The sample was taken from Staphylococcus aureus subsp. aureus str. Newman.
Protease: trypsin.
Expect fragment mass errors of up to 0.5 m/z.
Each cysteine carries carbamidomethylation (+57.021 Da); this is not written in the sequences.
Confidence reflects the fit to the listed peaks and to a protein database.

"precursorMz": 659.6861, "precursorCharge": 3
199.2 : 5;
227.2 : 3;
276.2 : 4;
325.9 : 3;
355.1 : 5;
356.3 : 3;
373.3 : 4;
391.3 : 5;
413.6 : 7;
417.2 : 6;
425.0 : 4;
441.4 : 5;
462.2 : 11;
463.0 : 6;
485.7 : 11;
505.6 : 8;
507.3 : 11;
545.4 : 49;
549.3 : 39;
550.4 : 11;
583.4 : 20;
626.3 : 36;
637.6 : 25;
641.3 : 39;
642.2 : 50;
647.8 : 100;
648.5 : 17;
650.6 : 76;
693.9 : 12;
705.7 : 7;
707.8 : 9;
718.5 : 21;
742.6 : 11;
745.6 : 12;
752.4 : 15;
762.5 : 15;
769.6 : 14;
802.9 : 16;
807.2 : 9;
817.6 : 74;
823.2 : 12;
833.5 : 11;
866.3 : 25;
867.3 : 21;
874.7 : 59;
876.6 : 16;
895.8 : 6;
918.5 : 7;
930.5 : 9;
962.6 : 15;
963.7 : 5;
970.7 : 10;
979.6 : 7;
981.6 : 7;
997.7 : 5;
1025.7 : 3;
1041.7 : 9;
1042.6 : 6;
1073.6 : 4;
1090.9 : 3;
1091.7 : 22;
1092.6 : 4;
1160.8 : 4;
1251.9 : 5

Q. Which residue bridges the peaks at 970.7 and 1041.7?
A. That is a gap of 71.0, so it matches alanine (A) (residue mass 71.0).

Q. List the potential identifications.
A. QTNPTIAPLAGSHEVYIR(+10.01), probability 99%

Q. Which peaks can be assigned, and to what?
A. {"y6 2+": 413.6, "b4": 441.4, "y8 2+": 485.7, "y15 3+": 545.4, "y16 3+": 583.4, "y11 2+": 626.3, "y13 2+": 718.5, "y15 2+": 817.6, "b8": 823.2, "y16 2+": 874.7, "b9-H2O": 918.5, "y8": 970.7, "y9": 1041.7, "y9 isotope": 1042.6}